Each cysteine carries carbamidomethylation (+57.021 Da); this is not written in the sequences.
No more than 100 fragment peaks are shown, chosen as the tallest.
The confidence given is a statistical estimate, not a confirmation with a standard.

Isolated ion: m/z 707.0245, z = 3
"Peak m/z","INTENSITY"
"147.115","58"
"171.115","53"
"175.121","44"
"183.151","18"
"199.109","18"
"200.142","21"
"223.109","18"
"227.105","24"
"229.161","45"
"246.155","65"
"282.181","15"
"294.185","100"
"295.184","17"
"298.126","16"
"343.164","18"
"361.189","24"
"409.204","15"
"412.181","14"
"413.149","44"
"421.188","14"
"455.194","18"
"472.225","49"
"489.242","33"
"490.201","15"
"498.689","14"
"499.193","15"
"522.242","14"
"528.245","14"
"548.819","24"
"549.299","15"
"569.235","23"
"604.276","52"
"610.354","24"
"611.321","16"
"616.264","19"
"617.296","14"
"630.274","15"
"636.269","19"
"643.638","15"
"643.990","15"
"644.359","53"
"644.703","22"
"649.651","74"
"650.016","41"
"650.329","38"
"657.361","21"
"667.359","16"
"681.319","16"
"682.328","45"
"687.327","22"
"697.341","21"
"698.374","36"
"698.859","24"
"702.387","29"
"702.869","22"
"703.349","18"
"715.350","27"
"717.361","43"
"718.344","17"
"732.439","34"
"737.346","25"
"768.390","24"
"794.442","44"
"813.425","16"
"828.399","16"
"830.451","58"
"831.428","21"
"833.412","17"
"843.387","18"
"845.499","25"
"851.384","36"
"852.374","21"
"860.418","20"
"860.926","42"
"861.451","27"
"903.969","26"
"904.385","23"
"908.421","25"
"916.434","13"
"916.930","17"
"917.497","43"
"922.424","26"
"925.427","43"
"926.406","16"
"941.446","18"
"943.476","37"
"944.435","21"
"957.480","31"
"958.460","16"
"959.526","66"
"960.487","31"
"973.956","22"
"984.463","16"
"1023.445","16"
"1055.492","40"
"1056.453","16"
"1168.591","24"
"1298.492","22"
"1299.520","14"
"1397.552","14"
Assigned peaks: 147.115: y1+, 421.188: y3+, 522.242: y4+, 636.269: y5+, 851.384: y7+, 1023.445: y9+, 1298.492: y11+, 1397.552: y12+, 925.427: y16++, 171.115: b2+, 904.385: y8-H2O+, 916.434: y16-H2O++, 916.930: y16-NH3++
Top candidate: GIVPLAK(+43.01)VDCTANTNTCNK
Probability: 30%
Neutral mass: 2118.052 Da

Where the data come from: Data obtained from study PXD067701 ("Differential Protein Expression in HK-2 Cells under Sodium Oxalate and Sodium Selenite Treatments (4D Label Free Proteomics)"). The biological material was derived from Homo sapiens. Experimental condition: strain: HK-2; material: cells; treatment: sodium oxalate. The digesting enzyme was trypsin. MS2 spectra: HCD, acquired on Q Exactive.